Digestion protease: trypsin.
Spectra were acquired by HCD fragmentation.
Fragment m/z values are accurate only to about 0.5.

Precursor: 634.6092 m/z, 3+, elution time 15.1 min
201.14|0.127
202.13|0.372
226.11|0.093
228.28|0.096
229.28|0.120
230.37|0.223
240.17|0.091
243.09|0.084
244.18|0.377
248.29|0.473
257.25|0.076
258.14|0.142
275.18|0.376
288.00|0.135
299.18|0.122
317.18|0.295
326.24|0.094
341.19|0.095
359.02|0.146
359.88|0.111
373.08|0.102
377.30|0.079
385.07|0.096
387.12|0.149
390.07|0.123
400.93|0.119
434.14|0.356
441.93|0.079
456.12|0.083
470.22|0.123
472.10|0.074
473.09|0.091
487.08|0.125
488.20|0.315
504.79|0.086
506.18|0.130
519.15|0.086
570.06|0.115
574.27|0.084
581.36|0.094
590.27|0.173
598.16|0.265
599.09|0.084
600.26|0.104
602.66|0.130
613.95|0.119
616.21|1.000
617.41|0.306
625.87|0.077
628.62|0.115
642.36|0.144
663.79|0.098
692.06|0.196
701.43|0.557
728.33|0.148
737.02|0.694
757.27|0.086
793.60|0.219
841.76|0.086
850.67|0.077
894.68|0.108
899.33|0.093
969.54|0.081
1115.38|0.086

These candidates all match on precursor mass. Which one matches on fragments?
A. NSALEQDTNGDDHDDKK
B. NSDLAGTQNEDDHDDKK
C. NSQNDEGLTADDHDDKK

Pick B, NSDLAGTQNEDDHDDKK. The counts of b and y ions that match are 8 for A, 13 for B and 9 for C.

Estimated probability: 99%
Peak assignments:
* 202.13 = b2
* 257.25 = y2-H2O
* 258.14 = y2-NH3
* 275.18 = y2
* 299.18 = b3-H2O
* 317.18 = b3
* 390.07 = y3
* 642.36 = y5
* 701.43 = y12++
* 737.02 = y13++
* 757.27 = y6 or b14++
* 793.60 = y14++
* 850.67 = y15++
* 894.68 = y16++
* 1115.38 = y9